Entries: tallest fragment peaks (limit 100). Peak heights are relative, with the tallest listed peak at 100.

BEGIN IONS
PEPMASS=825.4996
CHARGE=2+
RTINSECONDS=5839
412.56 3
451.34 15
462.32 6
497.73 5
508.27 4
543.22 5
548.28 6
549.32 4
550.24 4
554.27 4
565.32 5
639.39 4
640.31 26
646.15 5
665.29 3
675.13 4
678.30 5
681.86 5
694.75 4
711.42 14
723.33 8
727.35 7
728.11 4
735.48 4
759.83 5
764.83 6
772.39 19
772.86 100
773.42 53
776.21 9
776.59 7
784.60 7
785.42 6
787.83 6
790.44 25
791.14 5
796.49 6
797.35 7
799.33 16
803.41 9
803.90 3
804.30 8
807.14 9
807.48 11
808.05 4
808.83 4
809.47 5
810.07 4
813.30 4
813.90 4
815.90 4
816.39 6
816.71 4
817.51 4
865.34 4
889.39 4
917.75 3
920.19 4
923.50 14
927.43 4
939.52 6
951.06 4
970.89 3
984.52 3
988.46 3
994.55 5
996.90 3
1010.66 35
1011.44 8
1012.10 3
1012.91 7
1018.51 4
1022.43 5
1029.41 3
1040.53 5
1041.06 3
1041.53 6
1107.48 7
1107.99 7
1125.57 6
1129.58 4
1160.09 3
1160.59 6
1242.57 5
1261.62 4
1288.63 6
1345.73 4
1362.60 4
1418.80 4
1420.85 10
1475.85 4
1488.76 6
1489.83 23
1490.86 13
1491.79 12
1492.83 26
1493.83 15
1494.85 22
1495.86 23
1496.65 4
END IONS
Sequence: (tmtpro)-GYDAIVALGVVIR
Chance of being right: 0.90
Modified residues: a TMTpro tag on the N-terminus; Chemical formula: C70[13C]7H129N17[15N]2O20; Theoretical neutral mass: 1648.9837 Da; Explained intensity: 13%; Bonds covered: 6 of 12; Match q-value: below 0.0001; From protein: 6,7-dimethyl-8-ribityllumazine synthase (ribH, A0A291Q3W8); Position in protein: 72-84; Species: Streptomyces formicae; Residues the ladder does not order: G1-D3, I5-V6, G9-I12
Fragment ions:
  543.22 y5
  639.39 y6-NH3
  640.31 b3
  711.42 b4
  796.49 a5
  809.47 y8-NH3
  923.50 b6
  994.55 b7
  1010.66 y10
  1475.85 b12

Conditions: Sample from Streptomyces formicae. Experimental condition: material: whole-cell biomass; medium: SFM agar; time: 5 days growth. The protease used was trypsin. The fragmentation method was CID, and the measurements were made on Orbitrap Eclipse. Fragment m/z values are accurate only to about 0.5.